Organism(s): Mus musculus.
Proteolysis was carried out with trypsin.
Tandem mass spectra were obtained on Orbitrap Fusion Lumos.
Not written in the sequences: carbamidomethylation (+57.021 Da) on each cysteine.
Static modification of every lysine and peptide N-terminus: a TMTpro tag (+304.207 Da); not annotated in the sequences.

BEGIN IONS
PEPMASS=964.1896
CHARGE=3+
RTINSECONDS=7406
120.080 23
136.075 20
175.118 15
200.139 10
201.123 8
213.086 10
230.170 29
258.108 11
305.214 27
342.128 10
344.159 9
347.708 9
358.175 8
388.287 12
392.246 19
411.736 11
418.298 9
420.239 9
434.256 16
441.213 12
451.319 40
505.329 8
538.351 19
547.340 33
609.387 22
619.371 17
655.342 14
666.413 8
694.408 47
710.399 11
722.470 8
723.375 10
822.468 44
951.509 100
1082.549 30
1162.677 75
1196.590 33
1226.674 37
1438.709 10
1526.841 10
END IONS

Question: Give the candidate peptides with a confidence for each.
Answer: ELFQEMNIELIPPYM[Oxidation]IASK (confidence 99%)

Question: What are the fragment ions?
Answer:
120.080: imm. F
136.075: imm. Y
258.108: internal QE
305.214: tag ion
358.175: internal PPY
434.256: b1
451.319: y1
538.351: y2
547.340: b2
609.387: y3
666.413: a3
694.408: b3
722.470: y4
822.468: b4
951.509: b5
1082.549: b6
1162.677: y8-CH4SO
1196.590: b7
1226.674: y8
1438.709: b9

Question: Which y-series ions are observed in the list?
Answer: y1, y2, y3, y4 and y8.

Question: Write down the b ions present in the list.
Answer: b1, b2, b3, b4, b5, b6, b7 and b9.